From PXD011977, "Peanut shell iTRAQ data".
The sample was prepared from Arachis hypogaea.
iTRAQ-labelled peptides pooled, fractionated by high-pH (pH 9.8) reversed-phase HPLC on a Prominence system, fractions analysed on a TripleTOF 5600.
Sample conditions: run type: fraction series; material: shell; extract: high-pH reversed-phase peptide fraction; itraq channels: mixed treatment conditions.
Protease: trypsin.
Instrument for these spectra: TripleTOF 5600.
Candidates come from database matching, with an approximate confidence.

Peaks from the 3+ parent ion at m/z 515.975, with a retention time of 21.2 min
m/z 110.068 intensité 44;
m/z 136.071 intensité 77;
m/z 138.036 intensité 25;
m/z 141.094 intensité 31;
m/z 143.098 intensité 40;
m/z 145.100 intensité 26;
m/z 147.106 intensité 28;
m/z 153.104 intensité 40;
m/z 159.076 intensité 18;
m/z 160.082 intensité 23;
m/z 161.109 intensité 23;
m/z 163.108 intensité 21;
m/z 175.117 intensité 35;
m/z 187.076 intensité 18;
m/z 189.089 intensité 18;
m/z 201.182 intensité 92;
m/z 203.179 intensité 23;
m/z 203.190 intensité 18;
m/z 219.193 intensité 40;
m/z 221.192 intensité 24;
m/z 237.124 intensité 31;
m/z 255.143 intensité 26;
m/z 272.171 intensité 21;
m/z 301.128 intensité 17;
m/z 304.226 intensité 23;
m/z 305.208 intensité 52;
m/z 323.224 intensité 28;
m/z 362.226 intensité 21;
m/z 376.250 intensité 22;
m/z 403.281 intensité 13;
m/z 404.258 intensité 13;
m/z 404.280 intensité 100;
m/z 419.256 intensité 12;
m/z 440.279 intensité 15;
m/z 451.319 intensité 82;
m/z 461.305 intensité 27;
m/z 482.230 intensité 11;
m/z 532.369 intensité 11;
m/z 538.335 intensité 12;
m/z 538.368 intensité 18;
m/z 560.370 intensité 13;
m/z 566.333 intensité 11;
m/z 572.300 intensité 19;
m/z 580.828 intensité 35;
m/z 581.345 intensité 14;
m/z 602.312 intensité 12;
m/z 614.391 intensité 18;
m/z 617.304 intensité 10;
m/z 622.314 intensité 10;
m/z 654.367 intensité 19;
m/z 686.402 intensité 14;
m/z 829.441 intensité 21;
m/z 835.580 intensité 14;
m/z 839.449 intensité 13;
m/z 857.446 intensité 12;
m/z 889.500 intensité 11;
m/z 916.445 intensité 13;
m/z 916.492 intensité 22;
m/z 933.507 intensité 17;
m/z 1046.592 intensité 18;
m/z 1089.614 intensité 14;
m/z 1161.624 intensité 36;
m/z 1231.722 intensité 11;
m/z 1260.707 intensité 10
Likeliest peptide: (+304.21)-VLISGSIHYPR (medium)
Labelled peaks:
175.117: y1
255.143: y2-NH3
272.171: y2
404.280: b1
572.300: y4
686.402: b10 2+
829.441: y7